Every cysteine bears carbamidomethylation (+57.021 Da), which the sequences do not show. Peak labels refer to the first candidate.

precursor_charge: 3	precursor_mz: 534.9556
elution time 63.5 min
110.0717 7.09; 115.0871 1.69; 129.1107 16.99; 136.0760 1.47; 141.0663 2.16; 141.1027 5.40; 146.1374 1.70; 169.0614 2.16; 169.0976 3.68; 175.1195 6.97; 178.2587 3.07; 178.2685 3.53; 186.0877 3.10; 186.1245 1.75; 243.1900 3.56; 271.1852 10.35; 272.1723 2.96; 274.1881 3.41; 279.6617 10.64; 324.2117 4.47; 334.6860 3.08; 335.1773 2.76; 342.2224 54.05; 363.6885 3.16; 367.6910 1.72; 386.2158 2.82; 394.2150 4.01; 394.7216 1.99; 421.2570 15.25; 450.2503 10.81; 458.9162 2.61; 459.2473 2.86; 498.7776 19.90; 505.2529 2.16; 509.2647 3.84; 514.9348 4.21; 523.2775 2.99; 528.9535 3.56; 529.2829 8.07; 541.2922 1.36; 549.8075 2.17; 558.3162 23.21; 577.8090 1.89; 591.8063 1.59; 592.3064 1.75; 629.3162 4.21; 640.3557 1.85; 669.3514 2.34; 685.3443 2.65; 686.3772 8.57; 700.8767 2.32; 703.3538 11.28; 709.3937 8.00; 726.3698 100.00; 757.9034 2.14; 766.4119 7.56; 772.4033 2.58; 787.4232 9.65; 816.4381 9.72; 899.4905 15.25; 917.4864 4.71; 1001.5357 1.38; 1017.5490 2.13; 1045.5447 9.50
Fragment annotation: 110.07 [immonium H], 136.08 [immonium Y], 169.06 [b2-17], 175.12 [y1], 186.09 [b2], 274.19 [y2], 279.66 [y4^2+], 335.18 [y5-17^2+], 394.22 [y6^2+], 421.26 [y3], 459.25 [b8^2+], 505.25 [b4], 523.28 [b9^2+], 528.95 [precursor-18^3+], 529.28 [precursor-17^3+], 541.29 [y4-17], 549.81 [y9^2+], 558.32 [y4], 591.81 [b10^2+], 592.31 [b10^2+ isotope], 669.35 [y5-17], 685.34 [b6-18], 686.38 [y5], 700.88 [y11-17^2+], 703.35 [b6], 709.39 [y11^2+], 757.90 [y12-17^2+], 766.41 [y12^2+], 787.42 [y6], 816.44 [b7], 917.49 [b8], 1017.55 [a9], 1045.54 [b9]
Assignment: ANYRPTITQHFVR [confident, 99%]
Chemical formula: C72H111N23O19 | Precursor error: +1.4 ppm | Share of listed intensity explained: 39% | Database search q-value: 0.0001 | From protein: Beta-1,2-glucan production associated transmembrane protein (ndvB, Q2K345) | Position in protein: 374-386 | Order taken from the database: Y3-R4, P5-T6

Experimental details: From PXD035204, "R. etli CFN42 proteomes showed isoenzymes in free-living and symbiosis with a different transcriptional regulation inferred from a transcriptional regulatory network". The biological source of the sample is Rhizobium etli CFN 42. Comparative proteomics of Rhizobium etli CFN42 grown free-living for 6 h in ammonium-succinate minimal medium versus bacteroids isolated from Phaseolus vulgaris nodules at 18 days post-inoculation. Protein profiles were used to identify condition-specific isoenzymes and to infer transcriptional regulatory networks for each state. Recorded for this sample: strain: CFN42; material: free-living cells; setting: free-living culture; time: 6 h growth; medium: minimal medium with ammonium chloride and succinate. The protein sample was treated with trypsin for digestion. The mass spectrometer used was LTQ, with HCD as the fragmentation method.